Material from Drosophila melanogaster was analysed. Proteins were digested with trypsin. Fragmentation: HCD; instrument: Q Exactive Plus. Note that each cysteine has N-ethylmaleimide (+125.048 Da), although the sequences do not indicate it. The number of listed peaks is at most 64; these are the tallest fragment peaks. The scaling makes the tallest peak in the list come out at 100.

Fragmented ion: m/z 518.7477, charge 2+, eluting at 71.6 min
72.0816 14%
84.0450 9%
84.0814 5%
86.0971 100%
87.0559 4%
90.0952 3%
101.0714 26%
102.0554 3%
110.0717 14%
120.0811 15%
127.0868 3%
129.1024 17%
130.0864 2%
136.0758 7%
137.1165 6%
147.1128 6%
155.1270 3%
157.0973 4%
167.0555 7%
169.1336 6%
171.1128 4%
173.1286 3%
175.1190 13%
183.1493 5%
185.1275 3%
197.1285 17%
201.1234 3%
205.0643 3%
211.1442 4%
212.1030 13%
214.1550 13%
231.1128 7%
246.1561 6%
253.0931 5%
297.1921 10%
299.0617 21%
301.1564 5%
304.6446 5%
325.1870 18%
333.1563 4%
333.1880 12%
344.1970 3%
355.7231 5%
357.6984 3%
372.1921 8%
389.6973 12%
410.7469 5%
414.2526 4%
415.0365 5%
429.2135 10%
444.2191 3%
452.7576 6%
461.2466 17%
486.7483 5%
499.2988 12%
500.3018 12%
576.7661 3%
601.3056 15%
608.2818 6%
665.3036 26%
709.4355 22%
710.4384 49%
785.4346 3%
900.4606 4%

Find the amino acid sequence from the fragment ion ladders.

Given a precursor m/z of 518.7477 and a charge of 2+, the neutral mass equals 1035.481 Da.

Series: y; read from: C-terminus; start: water plus a proton (19.018):
y1 175.1190: +156.1012 = R
y2 246.1561: +71.0371 = A
y3 333.1880: +87.0319 = S
y4 461.2466: +128.0586 = Q
y5 608.2818: +147.0352 = M(+15.99)
y6 665.3036: +57.0218 = G
From the final y ion to the full peptide (MH+): 371.18 = a gap (residues unknown)

Beginning at a proton (1.007), read the b ions from the N-terminus:
b(n) 372.1921: +371.1848 = a gap (residues unknown)
b(n) 429.2135: +57.0214 = G

These singly charged ions give only part of the sequence: [371.1848 Da]GM[+15.9949]QSAR.

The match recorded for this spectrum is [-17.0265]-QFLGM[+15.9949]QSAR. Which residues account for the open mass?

371.1848 Da is [-17.0265]-QFL, whose residues add up to 371.185.
Whole peptide: calculated 1035.481 Da, measured 1035.481.

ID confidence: 99%
Assignments: 86.0971 (L/I immonium) | 101.0714 (Q immonium) | 665.3036 (y6) | 461.2466 (y4) | 120.0811 (F immonium) | 601.3056 (y6-CH4SO) | 175.1190 (y1) | 333.1880 (y3) | 389.6973 (y7²⁺) | 429.2135 (b4) | 84.0450 (a1) | 372.1921 (b3) | 231.1128 (a2) | 608.2818 (y5) | 246.1561 (y2) | 304.6446 (y5²⁺) | 301.1564 (y6-CH4SO²⁺) | 486.7483 (precursor-CH4SO²⁺) | 333.1563 (y6²⁺) | 357.6984 (y7-CH4SO²⁺) | 444.2191 (y4-NH3) | 344.1970 (a3)